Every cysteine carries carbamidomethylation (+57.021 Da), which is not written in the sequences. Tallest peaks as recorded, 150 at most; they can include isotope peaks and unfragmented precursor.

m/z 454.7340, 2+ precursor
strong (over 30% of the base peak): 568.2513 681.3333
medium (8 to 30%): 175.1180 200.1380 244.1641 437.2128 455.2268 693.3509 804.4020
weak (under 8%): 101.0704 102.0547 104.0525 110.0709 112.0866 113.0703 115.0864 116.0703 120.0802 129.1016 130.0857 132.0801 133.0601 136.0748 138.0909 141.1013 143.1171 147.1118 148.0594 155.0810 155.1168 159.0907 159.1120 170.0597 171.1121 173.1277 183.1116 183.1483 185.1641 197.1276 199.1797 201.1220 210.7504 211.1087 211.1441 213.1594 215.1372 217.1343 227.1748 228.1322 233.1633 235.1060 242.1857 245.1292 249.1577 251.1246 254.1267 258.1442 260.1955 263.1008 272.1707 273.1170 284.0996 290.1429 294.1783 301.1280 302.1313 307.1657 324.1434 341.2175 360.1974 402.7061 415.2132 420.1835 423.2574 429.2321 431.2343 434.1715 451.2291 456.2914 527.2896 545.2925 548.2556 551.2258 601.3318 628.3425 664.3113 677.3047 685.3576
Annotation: 104.0525 = M immonium, 112.0866 = R-17 immonium, 120.0802 = F immonium, 175.1180 = y1, 199.1797 = int LL-28, 200.1380 = a2, 211.1087 = b2-17, 217.1343 = int LM-28, 227.1748 = int LL, 228.1322 = b2, 235.1060 = int FD-28, 245.1292 = int LM, 263.1008 = int FD, 273.1170 = y2-17, 290.1429 = y2, 341.2175 = b3, 420.1835 = y3-17, 437.2128 = y3, 551.2258 = y4-17, 568.2513 = y4, 664.3113 = y5-17, 681.3333 = y5
First choice: NLLMFDR
Chance of being right: 99%
Molecular formula: C40H65N11O11S; Calculated monoisotopic mass: 907.4586 Da; Mass error: -5.6 ppm; Explained intensity: 59%; Bond coverage: 5 of 6; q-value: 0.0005; Precursor neutral mass: 907.453 Da; Order not fixed by the main ion series: N1-L2

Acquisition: The sample was taken from Polytomella sp. SAG 198.80. The sample: strain: SAG 198.80; material: cells; medium: HAP medium with acetate (1 gC/L); time: exponential growth phase. Digested with trypsin. The mass spectrometer used for acquisition was Q Exactive HF.